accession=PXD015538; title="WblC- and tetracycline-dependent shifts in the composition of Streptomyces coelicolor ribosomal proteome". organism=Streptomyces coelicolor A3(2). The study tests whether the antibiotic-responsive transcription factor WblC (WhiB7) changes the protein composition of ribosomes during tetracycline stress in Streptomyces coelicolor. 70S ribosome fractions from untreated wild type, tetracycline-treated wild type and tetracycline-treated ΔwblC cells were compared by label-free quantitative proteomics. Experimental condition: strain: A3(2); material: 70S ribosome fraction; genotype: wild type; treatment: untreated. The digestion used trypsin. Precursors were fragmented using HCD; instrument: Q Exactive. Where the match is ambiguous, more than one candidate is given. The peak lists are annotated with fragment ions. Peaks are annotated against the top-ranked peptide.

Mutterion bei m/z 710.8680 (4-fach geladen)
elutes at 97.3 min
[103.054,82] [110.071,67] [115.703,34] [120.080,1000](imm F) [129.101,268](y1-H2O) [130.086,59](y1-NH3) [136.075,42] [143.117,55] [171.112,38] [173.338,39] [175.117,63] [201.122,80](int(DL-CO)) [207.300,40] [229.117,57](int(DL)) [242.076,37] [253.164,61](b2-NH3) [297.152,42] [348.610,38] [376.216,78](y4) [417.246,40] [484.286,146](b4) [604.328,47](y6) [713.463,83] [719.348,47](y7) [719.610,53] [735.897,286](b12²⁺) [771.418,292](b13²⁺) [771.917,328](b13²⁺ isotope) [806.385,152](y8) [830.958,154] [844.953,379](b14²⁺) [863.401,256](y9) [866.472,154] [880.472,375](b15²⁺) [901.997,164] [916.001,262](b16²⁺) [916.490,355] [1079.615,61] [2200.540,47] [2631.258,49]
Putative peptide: LRVDLAQFRELEAFAAFGSDLDAASK (confidence 90%)
Modified residues: none; Error: -2.7 ppm; Share of listed intensity explained: 71%; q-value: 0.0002; Protein match: ATP synthase subunit alpha (atpA, Q9K4D5); Organism: Streptomyces coelicolor; Measured neutral mass: 2839.443 Da